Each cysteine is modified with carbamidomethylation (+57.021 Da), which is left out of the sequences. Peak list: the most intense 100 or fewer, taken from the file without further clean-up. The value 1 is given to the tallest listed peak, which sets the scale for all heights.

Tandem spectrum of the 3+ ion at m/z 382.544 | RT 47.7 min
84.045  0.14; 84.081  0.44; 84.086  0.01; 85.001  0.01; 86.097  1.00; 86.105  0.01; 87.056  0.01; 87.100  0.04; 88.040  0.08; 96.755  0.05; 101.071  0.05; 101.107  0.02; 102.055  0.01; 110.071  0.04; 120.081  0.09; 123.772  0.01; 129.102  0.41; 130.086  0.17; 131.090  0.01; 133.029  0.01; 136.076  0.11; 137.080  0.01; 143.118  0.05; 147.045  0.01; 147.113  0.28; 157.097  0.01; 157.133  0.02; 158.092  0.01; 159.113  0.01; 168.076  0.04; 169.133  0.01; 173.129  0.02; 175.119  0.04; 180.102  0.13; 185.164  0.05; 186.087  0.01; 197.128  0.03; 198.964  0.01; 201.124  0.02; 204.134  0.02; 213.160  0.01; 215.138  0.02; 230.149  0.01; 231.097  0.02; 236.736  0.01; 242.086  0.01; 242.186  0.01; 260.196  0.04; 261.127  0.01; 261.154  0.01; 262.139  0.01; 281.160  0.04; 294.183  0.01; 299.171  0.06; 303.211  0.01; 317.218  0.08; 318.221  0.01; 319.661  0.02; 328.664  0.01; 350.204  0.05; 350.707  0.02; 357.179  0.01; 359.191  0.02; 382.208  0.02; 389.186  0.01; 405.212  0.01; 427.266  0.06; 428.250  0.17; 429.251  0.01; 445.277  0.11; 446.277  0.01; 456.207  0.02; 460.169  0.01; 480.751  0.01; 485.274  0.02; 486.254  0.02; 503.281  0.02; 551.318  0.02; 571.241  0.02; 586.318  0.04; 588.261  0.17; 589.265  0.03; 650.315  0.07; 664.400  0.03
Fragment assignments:
147.113: y1
260.196: y2
317.218: y3
159.113: y3²⁺
445.277: y4
230.149: b2
359.191: b3
180.102: b3²⁺
588.261: b5
129.102: y1-H2O
130.086: y1-NH3
242.186: y2-H2O
427.266: y4-H2O
428.250: y4-NH3
456.207: b4-NH3
571.241: b5-NH3
101.107: a1
158.092: internal-QG-CO
186.087: internal-QG
231.097: internal-TE
299.171: internal-IQG
357.179: internal-DIQ
460.169: internal-TEND
84.045: immonium E-H2O
84.081: immonium K-NH3
86.097: immonium L/I
87.056: immonium N
88.040: immonium D
101.071: immonium Q
102.055: immonium E
87.100: immonium L/I+i
131.090: y1-NH3+i
318.221: y3+i
429.251: y4-NH3+i
446.277: y4+i
589.265: b5+i
Sequence: KTENDIQGLK
Posterior probability: 99%
Mods: none; Chemical formula: C48H84N14O18; Share of listed intensity explained: 76%; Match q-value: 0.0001

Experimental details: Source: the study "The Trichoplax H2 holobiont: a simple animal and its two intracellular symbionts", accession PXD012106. The sample was taken from Trichoplax sp. H2. Sample details: material: whole animals. The digestion used trypsin. Instrument: Q Exactive, HCD.